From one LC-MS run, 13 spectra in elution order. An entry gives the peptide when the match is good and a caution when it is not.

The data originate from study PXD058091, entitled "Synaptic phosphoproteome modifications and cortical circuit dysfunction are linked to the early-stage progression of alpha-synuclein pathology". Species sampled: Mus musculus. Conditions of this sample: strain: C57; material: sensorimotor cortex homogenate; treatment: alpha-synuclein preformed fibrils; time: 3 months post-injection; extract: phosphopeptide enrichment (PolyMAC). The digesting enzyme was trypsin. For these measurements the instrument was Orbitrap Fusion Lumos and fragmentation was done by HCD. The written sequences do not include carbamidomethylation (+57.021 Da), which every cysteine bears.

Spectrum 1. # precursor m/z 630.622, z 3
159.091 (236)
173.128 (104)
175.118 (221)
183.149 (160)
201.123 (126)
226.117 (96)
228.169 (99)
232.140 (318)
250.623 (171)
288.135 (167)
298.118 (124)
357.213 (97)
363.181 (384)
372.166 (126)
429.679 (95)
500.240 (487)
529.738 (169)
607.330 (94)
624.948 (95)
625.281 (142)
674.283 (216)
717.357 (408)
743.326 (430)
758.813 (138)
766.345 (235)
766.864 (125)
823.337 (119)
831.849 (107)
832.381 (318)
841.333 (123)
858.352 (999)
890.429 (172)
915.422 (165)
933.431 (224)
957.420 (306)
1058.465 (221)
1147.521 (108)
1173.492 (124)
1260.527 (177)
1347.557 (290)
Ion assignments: 858.352 -> y7; 500.240 -> y4; 743.326 -> y6; 717.357 -> b6; 363.181 -> y3; 232.140 -> y2; 832.381 -> b7; 957.420 -> y8; 1347.557 -> y12; 159.091 -> immonium W; 933.431 -> b8; 1058.465 -> y9; 175.118 -> y1; 674.283 -> y12(2+); 1260.527 -> y11; 250.623 -> y4(2+); 529.738 -> y9(2+); 915.422 -> b8-18; 625.281 -> p-17(3+) isotope; 758.813 -> y13-17(2+); 201.123 -> TV internal; 372.166 -> y6(2+); 1173.492 -> y10; 841.333 -> y7-17; 823.337 -> y14-17(2+); 1147.521 -> b10; 831.849 -> y14(2+); 173.128 -> TV-28 internal; 228.169 -> b2; 357.213 -> b3; 429.679 -> y7(2+); 624.948 -> p-17(3+)
Sequence: KVEWSSDTVDNEHMGR
Estimated probability: 99%
Monoisotopic mass: 1888.8374 Da

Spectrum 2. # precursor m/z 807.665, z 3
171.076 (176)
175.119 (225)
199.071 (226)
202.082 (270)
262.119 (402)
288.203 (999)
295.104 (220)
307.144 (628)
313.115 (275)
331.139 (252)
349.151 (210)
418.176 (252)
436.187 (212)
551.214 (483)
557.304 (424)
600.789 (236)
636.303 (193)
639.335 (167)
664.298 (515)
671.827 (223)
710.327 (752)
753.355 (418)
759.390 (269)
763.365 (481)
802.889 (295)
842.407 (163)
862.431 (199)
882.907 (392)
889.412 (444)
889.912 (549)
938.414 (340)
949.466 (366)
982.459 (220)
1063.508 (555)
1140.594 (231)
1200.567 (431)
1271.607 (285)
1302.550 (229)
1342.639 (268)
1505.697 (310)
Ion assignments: 288.203 -> y2; 557.304 -> y5; 262.119 -> b2; 331.139 -> b3-18; 175.119 -> y1; 349.151 -> b3
Sequence: FNSVSS[Phospho]YS[Phospho]DSRKSSGDGPDLR
Estimated probability: 10%
Competing matches: FNSVS[Phospho]S[Phospho]YSDSRKSSGDGPDLR (10%); FNSVS[Phospho]SYS[Phospho]DSRKSSGDGPDLR (10%); FNSVSSYS[Phospho]DSRKS[Phospho]SGDGPDLR (5%)
These differ only in where the modification sits.

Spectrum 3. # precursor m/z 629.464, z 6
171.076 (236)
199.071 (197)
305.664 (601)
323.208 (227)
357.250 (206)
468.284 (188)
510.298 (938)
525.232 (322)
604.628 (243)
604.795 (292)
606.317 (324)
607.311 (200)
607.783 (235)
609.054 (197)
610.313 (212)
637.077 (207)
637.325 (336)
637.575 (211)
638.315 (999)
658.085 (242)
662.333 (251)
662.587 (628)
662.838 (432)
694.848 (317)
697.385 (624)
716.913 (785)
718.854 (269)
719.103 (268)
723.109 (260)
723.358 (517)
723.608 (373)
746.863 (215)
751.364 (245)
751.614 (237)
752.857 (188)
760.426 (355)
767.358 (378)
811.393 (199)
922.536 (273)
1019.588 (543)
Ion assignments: 510.298 -> y9(2+); 716.913 -> y13(2+); 697.385 -> y6; 1019.588 -> y9; 760.426 -> y14(2+); 606.317 -> y16(3+); 922.536 -> y8; 323.208 -> KPP internal; 357.250 -> y3; 811.393 -> y21(3+); 199.071 -> b2-18; 468.284 -> y4-17
Sequence: ESEKS[Phospho]LENETLNKEEDCHSPTSKPPKPDQPLK
Estimated probability: 40%
Competing matches: ES[Phospho]EKSLENETLNKEEDCHSPTSKPPKPDQPLK (40%); ESEKSLENET[Phospho]LNKEEDCHSPTSKPPKPDQPLK (10%)
These differ only in where the modification sits.

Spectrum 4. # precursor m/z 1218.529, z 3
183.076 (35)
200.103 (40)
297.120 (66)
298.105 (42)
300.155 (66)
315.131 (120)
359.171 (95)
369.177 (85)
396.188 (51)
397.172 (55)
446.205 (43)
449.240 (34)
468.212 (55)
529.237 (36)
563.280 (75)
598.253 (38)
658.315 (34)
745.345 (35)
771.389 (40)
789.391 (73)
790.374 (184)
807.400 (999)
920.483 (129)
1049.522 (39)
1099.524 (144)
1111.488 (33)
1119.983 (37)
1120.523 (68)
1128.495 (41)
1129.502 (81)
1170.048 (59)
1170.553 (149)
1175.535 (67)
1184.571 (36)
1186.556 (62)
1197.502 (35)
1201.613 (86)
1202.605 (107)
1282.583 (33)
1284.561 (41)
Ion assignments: 1099.524 -> y10-98; 315.131 -> b3; 297.120 -> b3-18; 1186.556 -> y11-98; 397.172 -> b4-17; 468.212 -> b5-17; 396.188 -> b4-18; 298.105 -> b3-17; 1284.561 -> y11; 1128.495 -> y21-98(2+); 200.103 -> b2; 1197.502 -> y10; 183.076 -> b2-17; 1282.583 -> b12-18
Sequence: QADVADQQTTELPAENGETENQSPAS[Phospho]EEEKEAK
Estimated probability: 60%

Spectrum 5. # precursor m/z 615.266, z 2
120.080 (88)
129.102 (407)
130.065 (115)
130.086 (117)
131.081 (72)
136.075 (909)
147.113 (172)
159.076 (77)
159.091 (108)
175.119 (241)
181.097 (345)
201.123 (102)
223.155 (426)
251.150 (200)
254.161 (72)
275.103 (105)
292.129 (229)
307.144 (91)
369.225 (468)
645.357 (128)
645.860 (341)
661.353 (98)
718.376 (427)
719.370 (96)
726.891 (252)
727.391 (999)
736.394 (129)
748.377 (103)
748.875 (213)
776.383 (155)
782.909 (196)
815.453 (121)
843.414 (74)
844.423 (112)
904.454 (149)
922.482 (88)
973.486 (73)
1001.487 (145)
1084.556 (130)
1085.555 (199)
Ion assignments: 718.376 -> y7; 129.102 -> y1-18; 147.113 -> y1; 904.454 -> y8; 130.086 -> y1-17; 159.091 -> immonium W; 661.353 -> y6; 159.076 -> b2; 973.486 -> y9-98; 131.081 -> a2
Sequence: SAS[Phospho]WGSADQLK
Estimated probability: 85%
Competing matches: S[Phospho]ASWGSADQLK (10%)
These differ only in where the modification sits.
Monoisotopic mass: 1228.5125 Da

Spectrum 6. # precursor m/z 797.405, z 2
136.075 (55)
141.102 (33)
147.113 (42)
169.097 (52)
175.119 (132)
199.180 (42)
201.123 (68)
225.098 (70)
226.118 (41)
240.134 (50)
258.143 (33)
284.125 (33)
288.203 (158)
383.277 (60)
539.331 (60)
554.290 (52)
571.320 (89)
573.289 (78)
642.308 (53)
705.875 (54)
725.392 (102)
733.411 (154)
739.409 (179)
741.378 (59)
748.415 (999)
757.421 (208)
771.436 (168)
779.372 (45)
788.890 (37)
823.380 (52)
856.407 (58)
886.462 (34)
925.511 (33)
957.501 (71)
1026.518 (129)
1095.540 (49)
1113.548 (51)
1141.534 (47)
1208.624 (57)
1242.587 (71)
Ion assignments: 748.415 -> p-98(2+); 771.436 -> y7; 288.203 -> y2; 175.119 -> y1; 1026.518 -> y10-98; 725.392 -> b7-98; 571.320 -> y5; 957.501 -> y9; 201.123 -> SL internal; 383.277 -> b3; 539.331 -> b5-98; 1208.624 -> b12-98; 554.290 -> y5-17; 1113.548 -> y11-98; 199.180 -> a2; 788.890 -> p-17(2+); 886.462 -> y8; 925.511 -> b9-98; 284.125 -> PGE internal
Sequence: LLRSS[Phospho]ADSLPGELR
Estimated probability: 75%
Competing matches: LLRS[Phospho]SADSLPGELR (20%)
These differ only in where the modification sits.

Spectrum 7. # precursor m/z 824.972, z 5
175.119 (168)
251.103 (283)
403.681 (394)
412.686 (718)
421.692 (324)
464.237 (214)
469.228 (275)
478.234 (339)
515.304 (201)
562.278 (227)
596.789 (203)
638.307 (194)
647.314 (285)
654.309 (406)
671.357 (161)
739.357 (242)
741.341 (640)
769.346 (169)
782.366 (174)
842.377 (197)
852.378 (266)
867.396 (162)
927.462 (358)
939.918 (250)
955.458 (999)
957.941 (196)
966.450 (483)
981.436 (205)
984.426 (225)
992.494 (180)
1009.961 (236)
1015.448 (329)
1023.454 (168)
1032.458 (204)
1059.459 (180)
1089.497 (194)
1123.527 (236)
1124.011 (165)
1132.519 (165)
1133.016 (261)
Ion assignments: 955.458 -> b9; 412.686 -> b8-18(2+); 741.341 -> b7; 966.450 -> y18-98(2+); 927.462 -> a9; 478.234 -> b9(2+); 1015.448 -> y18(2+); 421.692 -> b8(2+); 647.314 -> b13-18(2+); 251.103 -> SY internal; 469.228 -> b9-18(2+); 1133.016 -> y22-98(2+) isotope; 739.357 -> b15-18(2+); 1009.961 -> y19-98(2+); 562.278 -> b11(2+); 596.789 -> b12-18(2+); 515.304 -> y4; 842.377 -> b8; 769.346 -> y6; 175.119 -> y1; 1132.519 -> y22-98(2+); 867.396 -> y16-98(2+); 671.357 -> y6-98
Sequence: SRGEHSSTLPASTPSYTSGTSPTSLSSLEEDSDSS[Phospho]PSRR
Estimated probability: 65%
Competing matches: SRGEHSSTLPASTPSYTSGTSPTSLSSLEEDSDS[Phospho]SPSRR (10%)
These differ only in where the modification sits.

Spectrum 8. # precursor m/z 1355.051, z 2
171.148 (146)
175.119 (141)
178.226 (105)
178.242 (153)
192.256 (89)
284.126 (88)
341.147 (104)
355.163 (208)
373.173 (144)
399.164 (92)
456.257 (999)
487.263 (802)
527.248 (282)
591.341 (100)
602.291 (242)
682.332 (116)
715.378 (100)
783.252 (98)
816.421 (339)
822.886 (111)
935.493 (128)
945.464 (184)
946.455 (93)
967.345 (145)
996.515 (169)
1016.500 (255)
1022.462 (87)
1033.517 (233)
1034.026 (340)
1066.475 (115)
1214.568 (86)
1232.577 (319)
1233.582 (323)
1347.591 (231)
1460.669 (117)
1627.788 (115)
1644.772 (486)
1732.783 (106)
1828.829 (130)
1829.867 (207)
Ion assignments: 487.263 -> y5; 1644.772 -> y16; 816.421 -> y8; 1233.582 -> y12 isotope; 1232.577 -> y12; 1016.500 -> y10; 602.291 -> y6; 1347.591 -> y13; 945.464 -> y9; 967.345 -> b9-98; 175.119 -> y1; 822.886 -> y16(2+); 715.378 -> y7; 1214.568 -> y12-18
Sequence: SSCSEYS[Phospho]PSPSLDSEAETLDGGPTR
Estimated probability: 40%
Competing matches: S[Phospho]SCSEYSPSPSLDSEAETLDGGPTR (20%); SSCS[Phospho]EYSPSPSLDSEAETLDGGPTR (20%); SS[Phospho]CSEYSPSPSLDSEAETLDGGPTR (15%)
These differ only in where the modification sits.

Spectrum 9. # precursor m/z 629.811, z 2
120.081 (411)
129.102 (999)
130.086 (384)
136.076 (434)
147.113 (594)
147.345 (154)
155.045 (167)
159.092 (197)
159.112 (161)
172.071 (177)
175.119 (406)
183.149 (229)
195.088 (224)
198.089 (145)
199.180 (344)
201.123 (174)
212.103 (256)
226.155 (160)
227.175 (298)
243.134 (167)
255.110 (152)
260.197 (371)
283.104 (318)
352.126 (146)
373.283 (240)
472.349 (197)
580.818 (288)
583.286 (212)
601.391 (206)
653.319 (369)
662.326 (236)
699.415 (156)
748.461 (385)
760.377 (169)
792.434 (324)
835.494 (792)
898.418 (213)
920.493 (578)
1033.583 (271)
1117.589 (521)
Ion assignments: 129.102 -> y1-18; 835.494 -> y7; 147.113 -> y1; 120.081 -> immonium F; 748.461 -> y6; 130.086 -> y1-17; 260.197 -> y2; 580.818 -> p-98(2+); 373.283 -> y3; 601.391 -> y5; 472.349 -> y4; 198.089 -> b3-98
Sequence: AS[Phospho]GQSFEVILK
Estimated probability: 99%
Monoisotopic mass: 1257.6006 Da

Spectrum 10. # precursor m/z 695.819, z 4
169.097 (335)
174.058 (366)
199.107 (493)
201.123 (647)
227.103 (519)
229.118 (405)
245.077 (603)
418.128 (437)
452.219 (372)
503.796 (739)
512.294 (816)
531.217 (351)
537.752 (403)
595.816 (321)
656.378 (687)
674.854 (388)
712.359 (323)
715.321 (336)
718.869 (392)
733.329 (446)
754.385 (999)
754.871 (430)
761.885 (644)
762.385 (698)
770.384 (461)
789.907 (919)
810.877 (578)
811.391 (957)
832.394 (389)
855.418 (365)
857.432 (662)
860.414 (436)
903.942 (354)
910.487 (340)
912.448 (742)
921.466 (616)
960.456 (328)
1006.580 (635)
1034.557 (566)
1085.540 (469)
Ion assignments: 503.796 -> y9(2+); 762.385 -> y15-98(2+) isotope; 656.378 -> y6; 761.885 -> y15-98(2+); 1006.580 -> y9; 810.877 -> y15(2+); 418.128 -> b3; 860.414 -> y16(2+); 674.854 -> y13-98(2+); 174.058 -> b1; 531.217 -> b4; 715.321 -> y13-17(2+); 960.456 -> y18(2+); 595.816 -> y11-98(2+)
Sequence: [Acetyl]-MEDIDQSSLVSSSADS[Phospho]PPRPPPAFK
Estimated probability: 85%
Monoisotopic mass: 2779.2412 Da
Probable co-eluting peptide: EHHLSEVQNMASEEKLEQVLSSMK (4+), giving 452.219 -> y4; 733.329 -> b6; 832.394 -> b7; 921.466 -> y8; 1034.557 -> y9

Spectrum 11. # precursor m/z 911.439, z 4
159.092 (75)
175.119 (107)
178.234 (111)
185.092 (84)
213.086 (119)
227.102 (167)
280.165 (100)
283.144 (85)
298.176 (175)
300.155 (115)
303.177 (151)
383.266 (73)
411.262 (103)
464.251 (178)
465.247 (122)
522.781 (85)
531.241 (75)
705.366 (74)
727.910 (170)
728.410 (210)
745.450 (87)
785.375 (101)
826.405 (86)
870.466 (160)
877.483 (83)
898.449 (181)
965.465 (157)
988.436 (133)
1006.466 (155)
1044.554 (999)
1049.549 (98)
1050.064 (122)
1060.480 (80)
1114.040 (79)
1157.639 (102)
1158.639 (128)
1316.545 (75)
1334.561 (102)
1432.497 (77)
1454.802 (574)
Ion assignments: 1044.554 -> y9; 1454.802 -> y13; 728.410 -> y6-17; 298.176 -> IPS internal; 727.910 -> y13(2+); 988.436 -> b10-98; 1158.639 -> y10 isotope; 465.247 -> b5-98; 300.155 -> LGE internal; 411.262 -> IPSL internal; 1334.561 -> b14-98; 1157.639 -> y10; 280.165 -> IPS-18 internal; 1049.549 -> y20(2+); 745.450 -> y6; 522.781 -> y9(2+); 185.092 -> PS internal; 877.483 -> y16(2+)
Sequence: S[Phospho]PQGLSDTGYSSDGISGSLGEIPSLIPSDEKDLLK
Estimated probability: 45%
Competing matches: SPQGLS[Phospho]DTGYSSDGISGSLGEIPSLIPSDEKDLLK (10%); SPQGLSDT[Phospho]GYSSDGISGSLGEIPSLIPSDEKDLLK (10%); SPQGLSDTGYSS[Phospho]DGISGSLGEIPSLIPSDEKDLLK (5%)
These differ only in where the modification sits.

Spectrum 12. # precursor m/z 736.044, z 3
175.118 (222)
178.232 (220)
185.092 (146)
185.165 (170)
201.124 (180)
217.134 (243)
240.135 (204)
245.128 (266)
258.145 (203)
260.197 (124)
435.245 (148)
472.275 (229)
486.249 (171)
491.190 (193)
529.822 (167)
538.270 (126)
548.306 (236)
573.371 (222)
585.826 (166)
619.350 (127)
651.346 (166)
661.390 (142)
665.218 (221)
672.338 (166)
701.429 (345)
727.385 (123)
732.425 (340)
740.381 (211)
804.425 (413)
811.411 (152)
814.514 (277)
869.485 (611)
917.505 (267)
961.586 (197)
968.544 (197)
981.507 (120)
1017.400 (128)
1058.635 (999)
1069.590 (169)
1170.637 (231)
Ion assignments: 1058.635 -> y9; 701.429 -> y6; 814.514 -> y7; 573.371 -> y5; 175.118 -> y1; 665.218 -> b5; 240.135 -> b2; 961.586 -> y8; 529.822 -> y9(2+); 1017.400 -> b9-18
Sequence: [Gln->pyro-Glu]-QKS[Phospho]EEPSVSLPFLQTALLR
Estimated probability: 75%
Competing matches: [Gln->pyro-Glu]-QKSEEPS[Phospho]VSLPFLQTALLR (10%); [Gln->pyro-Glu]-QKSEEPSVS[Phospho]LPFLQTALLR (5%)
These differ only in where the modification sits.

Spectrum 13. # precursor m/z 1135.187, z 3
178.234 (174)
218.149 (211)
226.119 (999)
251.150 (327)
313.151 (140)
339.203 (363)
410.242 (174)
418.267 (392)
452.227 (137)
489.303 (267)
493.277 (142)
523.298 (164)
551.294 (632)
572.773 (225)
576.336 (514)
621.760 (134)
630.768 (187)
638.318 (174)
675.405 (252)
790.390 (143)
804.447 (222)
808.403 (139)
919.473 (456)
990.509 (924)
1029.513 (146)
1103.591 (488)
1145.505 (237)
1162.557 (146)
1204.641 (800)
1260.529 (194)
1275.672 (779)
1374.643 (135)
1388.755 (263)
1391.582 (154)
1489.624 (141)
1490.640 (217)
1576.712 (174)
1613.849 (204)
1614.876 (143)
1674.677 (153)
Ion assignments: 226.119 -> PQ internal; 990.509 -> y10; 1204.641 -> y12; 1275.672 -> y13; 551.294 -> b5; 576.336 -> y6; 1103.591 -> y11; 919.473 -> y9; 418.267 -> y4; 339.203 -> PQL internal; 251.150 -> b2; 489.303 -> y5; 1388.755 -> y14; 675.405 -> y7; 1145.505 -> b11-98; 804.447 -> y8; 1490.640 -> b14-98; 218.149 -> y2; 1260.529 -> b12-98; 630.768 -> b12-98(2+); 410.242 -> PQLA internal; 523.298 -> a5; 313.151 -> SPQ internal; 808.403 -> b8-98; 452.227 -> b4
Sequence: HLSNVSS[Phospho]TGS[Phospho]IDMVDSPQLATLADEVSASLAK
Estimated probability: 50%
Competing matches: HLSNVSST[Phospho]GS[Phospho]IDMVDSPQLATLADEVSASLAK (20%); HLSNVS[Phospho]STGS[Phospho]IDMVDSPQLATLADEVSASLAK (10%); HLSNVSS[Phospho]T[Phospho]GSIDMVDSPQLATLADEVSASLAK (10%)
These differ only in where the modification sits.